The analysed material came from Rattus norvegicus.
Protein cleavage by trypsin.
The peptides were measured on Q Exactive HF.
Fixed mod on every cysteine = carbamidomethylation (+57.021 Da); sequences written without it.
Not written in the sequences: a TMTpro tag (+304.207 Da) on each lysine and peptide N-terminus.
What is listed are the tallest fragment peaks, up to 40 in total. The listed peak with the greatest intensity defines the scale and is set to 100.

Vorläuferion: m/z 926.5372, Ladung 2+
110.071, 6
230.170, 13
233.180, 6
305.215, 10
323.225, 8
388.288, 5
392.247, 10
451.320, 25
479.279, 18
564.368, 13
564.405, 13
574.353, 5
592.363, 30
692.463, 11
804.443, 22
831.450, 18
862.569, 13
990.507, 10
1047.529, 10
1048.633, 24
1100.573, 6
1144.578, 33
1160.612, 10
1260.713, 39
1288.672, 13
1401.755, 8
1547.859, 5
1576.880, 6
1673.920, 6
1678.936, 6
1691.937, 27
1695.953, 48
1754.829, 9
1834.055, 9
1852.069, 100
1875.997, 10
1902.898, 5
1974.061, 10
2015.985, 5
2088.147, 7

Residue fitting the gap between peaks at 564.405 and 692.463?
A gap of 128.058 fits glutamine (Q), residue mass 128.059.

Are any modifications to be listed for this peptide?
Yes, it carries deamidation on N5.

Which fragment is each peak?
305.22,whole tag
392.25,b1
451.32,y1
479.28,b2
564.37,a3
564.41,y2
574.35,b3-H2O
592.36,b3
692.46,y3
804.44,b5
862.57,y5
990.51,b7
1047.53,b8
1048.63,y7
1160.61,b9
1260.71,y9
1288.67,b10
1401.76,b11
1852.07,p

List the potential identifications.
#1 SSLPN(+0.98)GEGLQLK | 98%

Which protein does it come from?
Protein phosphatase 1H (Ppm1h, Q5M821), residues 122 to 133.